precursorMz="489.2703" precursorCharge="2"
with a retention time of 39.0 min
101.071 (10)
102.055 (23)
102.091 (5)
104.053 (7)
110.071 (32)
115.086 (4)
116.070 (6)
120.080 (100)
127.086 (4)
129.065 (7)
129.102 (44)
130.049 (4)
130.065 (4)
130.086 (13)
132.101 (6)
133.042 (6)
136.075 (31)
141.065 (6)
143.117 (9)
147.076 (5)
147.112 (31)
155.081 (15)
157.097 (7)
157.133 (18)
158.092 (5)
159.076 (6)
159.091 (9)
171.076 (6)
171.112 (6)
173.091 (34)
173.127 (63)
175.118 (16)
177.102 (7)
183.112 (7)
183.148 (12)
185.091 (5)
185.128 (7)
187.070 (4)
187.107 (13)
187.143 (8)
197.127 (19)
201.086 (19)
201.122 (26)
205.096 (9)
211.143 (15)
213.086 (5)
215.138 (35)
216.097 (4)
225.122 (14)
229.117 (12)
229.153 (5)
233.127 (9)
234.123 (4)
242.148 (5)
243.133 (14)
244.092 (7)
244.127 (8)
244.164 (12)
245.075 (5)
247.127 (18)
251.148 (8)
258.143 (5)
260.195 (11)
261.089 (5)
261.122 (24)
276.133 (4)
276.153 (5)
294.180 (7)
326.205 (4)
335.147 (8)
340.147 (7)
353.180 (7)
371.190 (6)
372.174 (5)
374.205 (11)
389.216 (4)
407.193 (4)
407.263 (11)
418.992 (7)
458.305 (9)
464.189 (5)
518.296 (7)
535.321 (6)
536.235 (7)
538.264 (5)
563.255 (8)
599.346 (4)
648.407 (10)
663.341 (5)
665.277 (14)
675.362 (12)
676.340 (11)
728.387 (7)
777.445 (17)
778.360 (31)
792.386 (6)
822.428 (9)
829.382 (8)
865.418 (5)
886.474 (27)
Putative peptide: AEEIQFLK
Confidence: probable
Alternatives: n/a
Modifications: none | Chemical formula: C45H72N10O14 | Calculated monoisotopic mass: 976.5229 Da | Precursor error: +3.2 ppm | Intensity explained: 30% | Bond coverage: 6 of 7 | From protein: Uncharacterized protein LOC116290098 (LOC116290098, A0A6P8HD00) | Location: 816-823 | Observed mass: 976.526 Da | Peptide ends: one end was not made by the enzyme | Stretches of unproven order: A1-E2
Identified fragments:
- 147.11: y1
- 260.20: y2
- 407.26: y3
- 535.32: y4
- 648.41: y5
- 777.45: y6
- 201.09: b2
- 129.10: y1-H2O
- 130.09: y1-NH3
- 518.30: y4-NH3
- 173.09: a2
- 353.18: int EIQ-H2O
- 371.19: int EIQ
- 372.17: int EEI
- 389.22: int IQF
- 101.07: Q immonium
- 102.06: E immonium
- 120.08: F immonium

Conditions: The sample was sourced from Actinia fragacea. Recorded for this sample: extract: SDT buffer protein extract, trypsin digest. Digestion of the proteins employed trypsin. Mass spectrometer: Q Exactive HF.